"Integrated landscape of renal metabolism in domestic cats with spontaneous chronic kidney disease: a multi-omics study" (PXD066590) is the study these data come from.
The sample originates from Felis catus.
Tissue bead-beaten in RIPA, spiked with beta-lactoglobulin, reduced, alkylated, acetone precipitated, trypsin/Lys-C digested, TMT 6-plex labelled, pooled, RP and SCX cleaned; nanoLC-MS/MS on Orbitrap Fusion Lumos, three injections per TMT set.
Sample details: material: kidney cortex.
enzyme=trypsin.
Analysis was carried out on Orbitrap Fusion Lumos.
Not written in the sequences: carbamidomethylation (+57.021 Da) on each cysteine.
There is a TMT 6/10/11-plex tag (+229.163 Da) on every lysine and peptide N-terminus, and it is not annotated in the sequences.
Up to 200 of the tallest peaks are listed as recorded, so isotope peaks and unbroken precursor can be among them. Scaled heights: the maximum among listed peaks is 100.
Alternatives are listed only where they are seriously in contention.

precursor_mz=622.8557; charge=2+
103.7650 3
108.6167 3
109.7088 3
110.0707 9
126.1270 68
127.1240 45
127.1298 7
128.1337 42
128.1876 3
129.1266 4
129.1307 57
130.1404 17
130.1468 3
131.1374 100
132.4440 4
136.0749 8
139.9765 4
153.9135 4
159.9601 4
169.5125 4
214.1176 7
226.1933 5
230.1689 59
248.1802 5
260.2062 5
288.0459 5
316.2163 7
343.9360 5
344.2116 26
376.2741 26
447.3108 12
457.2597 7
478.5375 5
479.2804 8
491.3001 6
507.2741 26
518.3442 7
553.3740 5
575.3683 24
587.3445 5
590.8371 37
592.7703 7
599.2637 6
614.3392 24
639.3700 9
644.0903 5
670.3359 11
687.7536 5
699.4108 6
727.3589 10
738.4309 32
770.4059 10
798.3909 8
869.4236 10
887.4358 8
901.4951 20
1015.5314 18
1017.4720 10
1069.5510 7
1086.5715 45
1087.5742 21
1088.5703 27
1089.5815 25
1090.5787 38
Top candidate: NYYGAAK
Certainty: high
Elemental formula: C52[13C]8H91N11[15N]2O15
Precursor mass error: +0.1 ppm
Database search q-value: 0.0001
From protein: Dihydropyrimidine dehydrogenase [NADP(+)] (DPYD, A0ABI7YEE6)
Observed mass: 1243.697 Da
Fragment matches:
reporter 126.1270
reporter 127.1240
reporter 127.1298
reporter 128.1337
reporter 129.1266
reporter 129.1307
reporter 130.1404
reporter 130.1468
reporter 131.1374
Y immonium 136.0749
intact tag 230.1689
a(1)+ 316.2163
b(1)+ 344.2116
y(1)+ 376.2741
y(2)+ 447.3108
a(2)+ 479.2804
b(2)+ 507.2741
y(3)+ 518.3442
y(4)+ 575.3683
parent-NH3++ 614.3392
b(3)+ 670.3359
b(4)+ 727.3589
y(5)+ 738.4309
b(5)+ 798.3909
b(6)+ 869.4236
y(6)+ 901.4951